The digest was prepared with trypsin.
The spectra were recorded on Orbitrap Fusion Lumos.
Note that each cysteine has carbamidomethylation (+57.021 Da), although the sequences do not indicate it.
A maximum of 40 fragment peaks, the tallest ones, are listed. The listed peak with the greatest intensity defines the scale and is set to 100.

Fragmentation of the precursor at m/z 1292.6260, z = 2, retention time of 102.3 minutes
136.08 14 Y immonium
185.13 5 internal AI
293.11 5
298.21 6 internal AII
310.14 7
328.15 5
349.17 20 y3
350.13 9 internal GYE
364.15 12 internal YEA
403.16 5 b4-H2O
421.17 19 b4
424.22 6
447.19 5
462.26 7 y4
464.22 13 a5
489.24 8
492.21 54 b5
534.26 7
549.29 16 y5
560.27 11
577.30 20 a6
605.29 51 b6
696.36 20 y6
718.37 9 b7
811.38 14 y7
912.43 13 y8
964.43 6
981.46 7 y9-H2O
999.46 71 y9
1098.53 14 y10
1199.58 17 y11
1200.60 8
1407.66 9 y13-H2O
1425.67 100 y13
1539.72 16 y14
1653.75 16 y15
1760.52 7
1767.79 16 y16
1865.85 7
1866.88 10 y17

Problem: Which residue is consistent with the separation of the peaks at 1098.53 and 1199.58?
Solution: The difference is 101.05, which corresponds to threonine (T), residue mass 101.05.

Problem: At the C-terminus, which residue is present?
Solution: Lysine (K)

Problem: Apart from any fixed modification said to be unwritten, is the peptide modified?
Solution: The answer is no.

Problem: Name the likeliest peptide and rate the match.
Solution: AGYEAIIVNNNPETVSTDFSISDK
Reliability: high

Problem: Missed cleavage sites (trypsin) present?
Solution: None were missed.